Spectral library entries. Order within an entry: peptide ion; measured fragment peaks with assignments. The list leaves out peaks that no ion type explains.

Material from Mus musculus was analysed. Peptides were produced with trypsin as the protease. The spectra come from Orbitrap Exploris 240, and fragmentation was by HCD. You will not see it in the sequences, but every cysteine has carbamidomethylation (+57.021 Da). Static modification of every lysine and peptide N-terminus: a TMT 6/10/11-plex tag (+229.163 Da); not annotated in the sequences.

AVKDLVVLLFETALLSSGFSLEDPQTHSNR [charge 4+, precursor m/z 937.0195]
1. 110.071 | 93 "imm(H)"
2. 120.081 | 406 "imm(F)"
3. 173.128 | 64 "internal LS-CO"
4. 175.118 | 31 "y1"
5. 201.123 | 33 "internal LS"
6. 230.170 | 64 "intact tag"
7. 277.118 | 51 "internal FE"
8. 360.154 | 81 "internal FET-H2O"
9. 376.193 | 69 "y3"
10. 378.165 | 33 "internal FET"
11. 420.209 | 128 "y7++"
12. 436.783 | 162 "b4++"
13. 493.327 | 67 "b5++"
14. 513.252 | 66 "y4"
15. 542.860 | 270 "b6++"
16. 592.393 | 610 "b7++"
17. 614.298 | 94 "y5"
18. 648.935 | 899 "b8++"
19. 705.477 | 999 "b9++"
20. 779.012 | 211 "b10++"
21. 821.400 | 32 "y7-H2O"
22. 822.383 | 47 "y7-NH3"
23. 839.410 | 787 "y7"
24. 843.533 | 322 "b11++"
25. 872.551 | 65 "b4"
26. 885.051 | 317 "b12-H2O++"
27. 894.057 | 131 "b12++"
28. 920.569 | 243 "b13-H2O++"
29. 929.577 | 52 "b13++"
30. 930.077 | 72 "b13++ 13C"
31. 954.435 | 87 "y8"
32. 1083.476 | 87 "y9"
33. 1084.712 | 33 "b6"
34. 1183.785 | 46 "b7"
35. 1196.564 | 59 "y10"
36. 1283.592 | 100 "y11"
37. 1296.867 | 45 "b8"
38. 1409.949 | 32 "b9"
39. 1487.689 | 75 "y13"
40. 1574.719 | 77 "y14"
41. 1661.749 | 64 "y15"
Confidence in the match: 99%

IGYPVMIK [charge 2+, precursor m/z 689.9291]
1. 136.076 | 999 "imm(Y)"
2. 197.128 | 45 "internal PV"
3. 230.170 | 906 "intact tag"
4. 315.259 | 156 "a1"
5. 328.169 | 55 "internal PVM"
6. 343.254 | 157 "b1"
7. 376.275 | 806 "y1"
8. 400.275 | 271 "b2"
9. 489.359 | 162 "y2"
10. 535.344 | 278 "a3"
11. 563.339 | 356 "b3"
12. 620.399 | 216 "y3"
13. 660.394 | 37 "b4"
14. 719.469 | 47 "y4"
15. 731.464 | 52 "a5"
16. 759.460 | 118 "b5"
17. 816.521 | 467 "y5"
18. 890.500 | 120 "b6"
19. 979.584 | 51 "y6"
20. 1003.583 | 57 "b7"
21. 1036.605 | 177 "y7"
Confidence in the match: 99%